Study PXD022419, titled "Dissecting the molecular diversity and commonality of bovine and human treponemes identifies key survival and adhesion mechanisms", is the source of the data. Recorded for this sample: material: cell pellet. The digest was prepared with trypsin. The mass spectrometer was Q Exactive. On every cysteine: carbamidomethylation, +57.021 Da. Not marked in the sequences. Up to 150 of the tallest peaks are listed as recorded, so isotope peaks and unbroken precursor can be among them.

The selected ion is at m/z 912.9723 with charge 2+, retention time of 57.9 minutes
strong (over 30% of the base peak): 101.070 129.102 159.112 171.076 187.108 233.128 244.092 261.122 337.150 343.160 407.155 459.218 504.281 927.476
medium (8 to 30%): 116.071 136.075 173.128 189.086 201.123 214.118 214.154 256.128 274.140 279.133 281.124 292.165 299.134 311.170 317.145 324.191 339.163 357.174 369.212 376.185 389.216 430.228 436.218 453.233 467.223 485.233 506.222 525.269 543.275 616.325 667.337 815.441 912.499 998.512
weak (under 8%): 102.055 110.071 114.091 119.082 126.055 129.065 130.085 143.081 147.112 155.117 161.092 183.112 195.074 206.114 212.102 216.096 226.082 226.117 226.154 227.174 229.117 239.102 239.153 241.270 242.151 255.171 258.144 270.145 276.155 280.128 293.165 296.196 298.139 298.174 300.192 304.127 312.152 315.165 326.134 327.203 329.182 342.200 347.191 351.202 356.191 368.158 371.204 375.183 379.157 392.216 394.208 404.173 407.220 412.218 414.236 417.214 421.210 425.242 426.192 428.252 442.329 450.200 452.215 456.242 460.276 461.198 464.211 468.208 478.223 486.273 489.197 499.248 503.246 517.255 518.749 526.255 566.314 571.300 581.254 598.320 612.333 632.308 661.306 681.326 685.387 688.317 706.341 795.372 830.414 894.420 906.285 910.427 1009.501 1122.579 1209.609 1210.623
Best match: SVSTQISIVNEYKPYP, 99%
Monoisotopic mass: 1823.9305 Da | Precursor mass error: -0.3 ppm | Explained intensity: 45% | Cleavages seen: 13 of 15 | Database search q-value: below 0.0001 | From protein: BON domain-containing protein (HMPREF9195_01443, A0AA87NQD0) | Residues whose order the peaks leave open: S1-V2, N10-E11
Assignments: 101.070 [Q immonium] | 102.055 [E immonium] | 116.071 [y1] | 136.075 [Y immonium] | 159.112 [a2] | 187.108 [b2] | 256.128 [b3-H2O] | 261.122 [y2-H2O] | 274.140 [b3] | 279.133 [y2] | 299.134 [int STQ-H2O] | 300.192 [int SIV] | 311.170 [int QIS-H2O] | 317.145 [int STQ] | 327.203 [int IVN] | 329.182 [int QIS] | 343.160 [int VNE] | 347.191 [a4] | 357.174 [b4-H2O] | 375.183 [b4] | 376.185 [y3] | 389.216 [int YKP] | 407.155 [int NEY] | 414.236 [int SIVN] | 421.210 [int EYK] | 430.228 [int STQI] | 456.242 [int IVNE] | 485.233 [b5-H2O] | 486.273 [y4-H2O] | 503.246 [b5] | 504.281 [y4] | 506.222 [int VNEY] | 598.320 [b6-H2O] | 616.325 [b6] | 667.337 [y5] | 910.427 [y7] | 1009.501 [y8] | 1122.579 [y9] | 1209.609 [y10]